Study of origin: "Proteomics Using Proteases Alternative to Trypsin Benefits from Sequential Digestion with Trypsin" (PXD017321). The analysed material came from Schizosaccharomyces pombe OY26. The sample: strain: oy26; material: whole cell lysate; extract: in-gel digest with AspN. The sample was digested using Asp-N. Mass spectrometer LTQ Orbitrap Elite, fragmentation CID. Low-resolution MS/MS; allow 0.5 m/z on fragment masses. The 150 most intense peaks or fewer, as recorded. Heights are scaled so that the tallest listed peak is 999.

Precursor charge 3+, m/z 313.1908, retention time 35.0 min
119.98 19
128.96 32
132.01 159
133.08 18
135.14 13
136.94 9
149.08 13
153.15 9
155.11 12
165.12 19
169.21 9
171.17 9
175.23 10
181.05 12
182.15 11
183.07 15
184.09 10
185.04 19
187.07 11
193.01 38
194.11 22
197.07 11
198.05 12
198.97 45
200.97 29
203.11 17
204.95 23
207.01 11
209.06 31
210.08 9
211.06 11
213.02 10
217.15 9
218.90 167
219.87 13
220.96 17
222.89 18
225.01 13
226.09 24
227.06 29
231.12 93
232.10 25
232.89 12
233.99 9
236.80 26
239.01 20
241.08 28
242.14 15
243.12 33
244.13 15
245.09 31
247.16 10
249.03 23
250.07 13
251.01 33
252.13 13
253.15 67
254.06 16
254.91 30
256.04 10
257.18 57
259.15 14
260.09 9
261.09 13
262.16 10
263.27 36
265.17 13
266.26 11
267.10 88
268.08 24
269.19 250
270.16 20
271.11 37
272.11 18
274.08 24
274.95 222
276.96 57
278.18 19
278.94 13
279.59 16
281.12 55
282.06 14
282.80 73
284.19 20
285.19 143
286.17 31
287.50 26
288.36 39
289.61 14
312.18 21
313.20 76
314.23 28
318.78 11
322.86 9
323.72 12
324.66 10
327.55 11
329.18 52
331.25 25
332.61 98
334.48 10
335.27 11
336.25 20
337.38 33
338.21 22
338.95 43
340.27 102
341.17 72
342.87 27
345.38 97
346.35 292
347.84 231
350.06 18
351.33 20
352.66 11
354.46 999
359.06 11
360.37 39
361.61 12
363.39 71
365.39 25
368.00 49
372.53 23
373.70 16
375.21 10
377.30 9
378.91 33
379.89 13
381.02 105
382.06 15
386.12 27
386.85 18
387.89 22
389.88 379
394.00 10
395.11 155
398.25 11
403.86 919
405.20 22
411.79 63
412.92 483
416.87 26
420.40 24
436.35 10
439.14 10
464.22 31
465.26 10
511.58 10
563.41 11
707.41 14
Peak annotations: 132.01 y1, 231.12 y2, 274.95 y7(3+), 345.38 b6-H2O(2+), 347.84 y6(2+), 354.46 b6(2+), 395.11 b7-H2O(2+) or b7-NH3(2+), 403.86 b7(2+)
Top candidate: DKVRAHVL (prob. 99%)
Modified residues: none | Elemental formula: C41H72N14O11 | Calculated mass: 936.5505 Da | Error: +0.1 ppm | Cleavages seen: 4 of 7 | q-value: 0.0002 | Source protein: rRNA biogenesis protein rrp5 (rrp5, O74835) | Protein positions: 1286-1293 | Neutral mass: 936.551 Da